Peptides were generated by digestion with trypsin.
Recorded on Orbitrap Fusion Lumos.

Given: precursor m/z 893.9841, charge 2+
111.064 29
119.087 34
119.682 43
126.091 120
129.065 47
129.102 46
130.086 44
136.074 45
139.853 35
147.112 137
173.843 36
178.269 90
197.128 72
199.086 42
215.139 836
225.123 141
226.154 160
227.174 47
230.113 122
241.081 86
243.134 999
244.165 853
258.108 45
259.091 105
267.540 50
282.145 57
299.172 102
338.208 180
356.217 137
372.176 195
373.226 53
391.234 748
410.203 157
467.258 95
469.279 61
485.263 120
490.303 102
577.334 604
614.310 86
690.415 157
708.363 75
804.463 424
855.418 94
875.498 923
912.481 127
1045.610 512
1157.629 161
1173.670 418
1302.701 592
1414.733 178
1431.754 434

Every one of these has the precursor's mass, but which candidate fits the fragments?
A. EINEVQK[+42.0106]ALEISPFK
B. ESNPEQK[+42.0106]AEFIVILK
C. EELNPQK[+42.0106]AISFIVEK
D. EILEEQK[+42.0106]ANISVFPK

Answer D: EILEEQK[+42.0106]ANISVFPK.

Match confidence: strong
Labelled peaks:
m/z 147.112: y1+
m/z 244.165: y2+
m/z 391.234: y3+
m/z 490.303: y4+
m/z 577.334: y5+
m/z 690.415: y6+
m/z 804.463: y7+
m/z 875.498: y8+
m/z 1045.610: y9+
m/z 1173.670: y10+
m/z 1302.701: y11+
m/z 1431.754: y12+
m/z 243.134: b2+
m/z 356.217: b3+
m/z 485.263: b4+
m/z 614.310: b5+
m/z 912.481: b7+
m/z 129.102: y1-H2O+
m/z 130.086: y1-NH3+
m/z 226.154: y2-H2O+
m/z 373.226: y3-H2O+
m/z 1414.733: y12-NH3+
m/z 225.123: b2-H2O+
m/z 338.208: b3-H2O+
m/z 467.258: b4-H2O+
m/z 215.139: a2+
m/z 227.174: IL internal
m/z 230.113: EQ-CO internal
m/z 241.081: EE-H2O internal
m/z 258.108: EQ internal
m/z 259.091: EE internal
m/z 299.172: QK[+42.0106] internal
m/z 372.176: LEE internal
m/z 469.279: K[+42.0106]ANI internal
m/z 126.091: imm K(ac)-NH3